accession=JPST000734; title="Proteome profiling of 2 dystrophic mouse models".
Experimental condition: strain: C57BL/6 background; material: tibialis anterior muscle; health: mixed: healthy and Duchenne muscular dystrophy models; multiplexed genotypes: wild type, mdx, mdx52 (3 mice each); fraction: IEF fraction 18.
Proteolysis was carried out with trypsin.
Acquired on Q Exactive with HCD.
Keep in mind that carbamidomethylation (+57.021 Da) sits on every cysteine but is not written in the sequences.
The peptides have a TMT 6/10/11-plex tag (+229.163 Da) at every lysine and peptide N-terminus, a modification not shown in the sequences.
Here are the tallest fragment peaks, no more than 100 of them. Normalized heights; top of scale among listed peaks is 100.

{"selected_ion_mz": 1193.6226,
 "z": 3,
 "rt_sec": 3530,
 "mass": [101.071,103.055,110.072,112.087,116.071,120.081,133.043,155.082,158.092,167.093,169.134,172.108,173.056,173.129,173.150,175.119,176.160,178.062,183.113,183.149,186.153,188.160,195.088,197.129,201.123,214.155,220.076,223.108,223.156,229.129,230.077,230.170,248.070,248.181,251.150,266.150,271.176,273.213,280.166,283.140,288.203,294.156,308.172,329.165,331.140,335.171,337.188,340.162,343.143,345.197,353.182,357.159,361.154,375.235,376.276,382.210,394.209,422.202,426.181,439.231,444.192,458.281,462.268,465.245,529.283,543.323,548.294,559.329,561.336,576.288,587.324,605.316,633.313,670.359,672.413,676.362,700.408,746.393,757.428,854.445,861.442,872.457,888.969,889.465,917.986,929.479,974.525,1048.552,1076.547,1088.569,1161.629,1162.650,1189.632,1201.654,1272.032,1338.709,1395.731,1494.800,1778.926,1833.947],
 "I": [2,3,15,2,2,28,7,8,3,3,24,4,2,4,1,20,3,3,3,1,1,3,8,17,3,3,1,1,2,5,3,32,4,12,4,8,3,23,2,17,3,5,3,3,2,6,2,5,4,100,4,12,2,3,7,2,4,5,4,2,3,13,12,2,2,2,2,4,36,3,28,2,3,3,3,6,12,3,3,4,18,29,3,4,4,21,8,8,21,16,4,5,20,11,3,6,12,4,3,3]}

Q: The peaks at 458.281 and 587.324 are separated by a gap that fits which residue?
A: Observed 129.043, residue mass 129.043, matched to glutamate (E).

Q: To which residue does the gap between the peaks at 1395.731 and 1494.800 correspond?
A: The spacing comes out at 99.069. That corresponds to valine (V), residue mass 99.068.

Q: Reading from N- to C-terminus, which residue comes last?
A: Residue: arginine (R).

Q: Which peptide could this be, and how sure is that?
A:
1. DIEIGDGFLPVCSLGPGQVGHLNLGQDVSSLR [firm]

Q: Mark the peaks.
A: 175.119 -> y1, 288.203 -> y2, 375.235 -> y3, 462.268 -> y4, 561.336 -> y5, 676.362 -> y6, 861.442 -> y8, 974.525 -> y9, 1088.569 -> y10, 1201.654 -> y11, 1338.709 -> y12, 1395.731 -> y13, 1494.800 -> y14, 888.969 -> y17(2+), 1833.947 -> y18, 345.197 -> b1, 458.281 -> b2, 587.324 -> b3, 700.408 -> b4, 757.428 -> b5, 872.457 -> b6, 929.479 -> b7, 1076.547 -> b8, 1189.632 -> b9, 158.092 -> y1-NH3, 271.176 -> y2-NH3, 543.323 -> y5-H2O, 854.445 -> b6-H2O, 559.329 -> a3, 672.413 -> a4, 1048.552 -> a8, 1161.629 -> a9, 155.082 -> GP internal, 167.093 -> GH-CO internal, 169.134 -> PV-CO internal, 173.056 -> GD internal, 173.129 -> SL-CO internal, 183.113 -> SL-H2O internal, 195.088 -> GH internal, 197.129 -> PV internal, 201.123 -> SL internal, 220.076 -> CS-CO internal, 223.156 -> HL-CO internal, 230.077 -> GDG internal, 248.070 -> CS internal, 251.150 -> HL internal, 283.140 -> PGQ internal, 294.156 -> VGH internal, 308.172 -> GHL internal, 340.162 -> GPGQ internal, 343.143 -> CSL-H2O internal, 357.159 -> PVC internal, 361.154 -> CSL internal, 382.210 -> PGQV internal, 439.231 -> PGQVG internal, 444.192 -> PVCS internal, 576.288 -> PGQVGH internal, 101.071 -> Q immonium, 110.072 -> H immonium, 112.087 -> R-NH3 immonium, 120.081 -> F immonium, 133.043 -> C(cam) immonium, 230.170 -> cleaved tag, 889.465 -> y17(2+) iso1

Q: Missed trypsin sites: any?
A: It has none.

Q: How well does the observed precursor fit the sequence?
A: Since the calculated m/z is 1193.6207, the error works out to +1.6 ppm.

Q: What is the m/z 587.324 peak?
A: That peak, m/z 587.324, is b3: the first 3 residues (DIE), charge 1+.

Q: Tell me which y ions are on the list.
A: y1, y2, y3, y4, y5, y6, y8, y9, y10, y11, y12, y13, y14, y17 and y18.